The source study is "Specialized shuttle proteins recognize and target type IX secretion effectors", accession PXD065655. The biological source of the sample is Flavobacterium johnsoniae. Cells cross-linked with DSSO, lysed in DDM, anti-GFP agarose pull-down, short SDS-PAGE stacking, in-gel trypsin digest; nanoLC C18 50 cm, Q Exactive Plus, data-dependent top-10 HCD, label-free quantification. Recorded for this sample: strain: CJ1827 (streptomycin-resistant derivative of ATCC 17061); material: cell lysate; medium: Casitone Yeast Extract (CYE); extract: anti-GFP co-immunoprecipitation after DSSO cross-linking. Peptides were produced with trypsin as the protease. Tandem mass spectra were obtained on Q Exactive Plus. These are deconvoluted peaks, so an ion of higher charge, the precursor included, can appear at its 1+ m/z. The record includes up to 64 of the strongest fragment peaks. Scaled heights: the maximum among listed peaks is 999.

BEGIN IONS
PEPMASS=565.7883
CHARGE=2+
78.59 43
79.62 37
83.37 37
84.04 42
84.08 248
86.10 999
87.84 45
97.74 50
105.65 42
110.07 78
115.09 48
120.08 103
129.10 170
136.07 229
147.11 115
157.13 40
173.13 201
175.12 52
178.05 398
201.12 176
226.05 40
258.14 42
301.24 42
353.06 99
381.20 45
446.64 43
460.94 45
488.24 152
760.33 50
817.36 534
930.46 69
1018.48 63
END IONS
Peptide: ISIGGSQPDEK
Reliability: 99%
Other contenders: nothing close
Precursor error: +0.5 ppm; Backbone bonds with an ion: 5 of 10; Source protein: Beta-glucosidase (SAMN05444388_11740, A0A1M5VGR1); Neutral mass: 1129.562 Da; Order not shown by the fragments: I1-S2, G5-Q7, P8-E10
Annotated peaks: y1 at 147.11 | y4 at 488.24 | y7 at 760.33 | y8 at 817.36 | y9 at 930.46 | b2 at 201.12 | y1-H2O at 129.10 | y2-H2O at 258.14 | a2 at 173.13 | immonium E-H2O at 84.04 | immonium K-NH3 at 84.08 | immonium L/I at 86.10